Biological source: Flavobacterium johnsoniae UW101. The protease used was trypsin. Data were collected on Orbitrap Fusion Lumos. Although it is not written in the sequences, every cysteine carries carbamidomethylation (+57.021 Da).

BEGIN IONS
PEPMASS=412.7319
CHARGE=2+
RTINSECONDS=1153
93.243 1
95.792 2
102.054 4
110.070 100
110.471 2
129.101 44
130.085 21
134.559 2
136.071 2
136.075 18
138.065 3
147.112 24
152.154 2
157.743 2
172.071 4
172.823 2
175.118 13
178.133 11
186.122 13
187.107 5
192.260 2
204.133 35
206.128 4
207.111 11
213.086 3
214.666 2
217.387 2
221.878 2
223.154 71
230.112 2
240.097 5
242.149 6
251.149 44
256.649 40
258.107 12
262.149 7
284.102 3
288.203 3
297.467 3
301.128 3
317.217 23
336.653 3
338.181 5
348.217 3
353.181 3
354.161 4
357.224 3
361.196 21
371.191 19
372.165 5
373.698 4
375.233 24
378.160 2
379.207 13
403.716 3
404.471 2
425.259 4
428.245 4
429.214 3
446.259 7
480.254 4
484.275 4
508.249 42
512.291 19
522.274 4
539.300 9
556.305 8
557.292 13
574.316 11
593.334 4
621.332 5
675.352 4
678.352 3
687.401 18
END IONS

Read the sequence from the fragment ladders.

The precursor's neutral mass is 823.449 Da, given m/z 412.7319 and charge 2+.

y-ion ladder, read starting at the C-terminus, from H2O plus a proton (19.018):
y1 147.112: +128.094 = K
y2 204.133: +57.021 = G
y3 317.217: +113.084 = L/I
y4 446.259: +129.042 = E
y5 574.316: +128.057 = Q
y6 687.401: +113.085 = L/I
Intact peptide (MH+) less the final y ion: 137.06 = H

Take a proton (1.007) as the start and read the b series from the N-terminus:
b2 251.149: +250.142 = tentatively H + L/I, order unknown
b3 379.207: +128.058 = Q
b4 508.249: +129.042 = E
b5 621.332: +113.083 = L/I
b6 678.352: +57.020 = G
From the final b ion to the full peptide (MH+, water subtracted): 128.09 = K

The peptide matched here is HIQELGK; its mass is calculated as 823.455 Da. The ladders do not distinguish L from I.

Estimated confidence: 99%
Peak identities:
147.112 → y1
204.133 → y2
317.217 → y3
446.259 → y4
574.316 → y5
687.401 → y6
251.149 → b2
379.207 → b3
508.249 → b4
621.332 → b5
678.352 → b6
129.101 → y1-H2O
130.085 → y1-NH3
186.122 → y2-H2O
187.107 → y2-NH3
428.245 → y4-H2O
556.305 → y5-H2O
557.292 → y5-NH3
361.196 → b3-H2O
223.154 → a2
480.254 → a4
593.334 → a5
230.112 → int. QE-CO
240.097 → int. QE-H2O
242.149 → int. IQ
258.107 → int. QE
353.181 → int. IQE-H2O
371.191 → int. IQE
484.275 → int. IQEL
102.054 → Imm-E
110.070 → Imm-H